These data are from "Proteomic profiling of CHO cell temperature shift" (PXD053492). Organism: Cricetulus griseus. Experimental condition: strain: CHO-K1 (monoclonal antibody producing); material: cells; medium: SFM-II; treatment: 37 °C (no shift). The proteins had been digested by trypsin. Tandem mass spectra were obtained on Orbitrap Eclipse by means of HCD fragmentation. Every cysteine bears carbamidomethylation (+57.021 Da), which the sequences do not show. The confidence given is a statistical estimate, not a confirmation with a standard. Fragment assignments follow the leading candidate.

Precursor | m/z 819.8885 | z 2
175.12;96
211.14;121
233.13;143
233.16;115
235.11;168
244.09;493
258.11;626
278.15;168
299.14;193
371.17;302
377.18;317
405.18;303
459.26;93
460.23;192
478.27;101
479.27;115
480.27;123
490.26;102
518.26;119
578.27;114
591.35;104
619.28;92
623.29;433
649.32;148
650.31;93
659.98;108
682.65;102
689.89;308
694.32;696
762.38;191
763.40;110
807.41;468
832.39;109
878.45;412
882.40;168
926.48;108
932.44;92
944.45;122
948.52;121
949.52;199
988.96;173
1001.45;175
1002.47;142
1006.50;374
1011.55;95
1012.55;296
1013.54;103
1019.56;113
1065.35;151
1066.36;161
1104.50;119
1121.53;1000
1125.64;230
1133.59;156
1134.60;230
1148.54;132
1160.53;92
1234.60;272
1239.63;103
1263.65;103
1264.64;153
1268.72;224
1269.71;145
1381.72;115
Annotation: 175.12 = y1, 235.11 = int AY, 244.09 = int DQ, 258.11 = b3, 405.18 = b4, 460.23 = y4, 490.26 = a5, 518.26 = b5, 623.29 = y5, 694.32 = y6, 807.41 = y7, 832.39 = b8, 878.45 = y8, 1006.50 = y9, 1104.50 = y10-NH3, 1121.53 = y10, 1234.60 = y11
Candidate: AADFIDQALAYNNGR
Match probability: 90%
PTMs: none; Calculated mass: 1637.7798 Da; Intensity explained: 46%; Backbone bonds with an ion: 10 of 14; Observed mass: 1637.762 Da; Order not fixed by the main ion series: A1-D3, N12-G14
Another precursor seems to contribute: DM(ox)HGDSEYNIMFGPDICGPGTK (3+, m/z 819.67): 459.26 = y5, 619.28 = y6, 944.45 = y9, 1065.35 = b9, 1148.54 = y11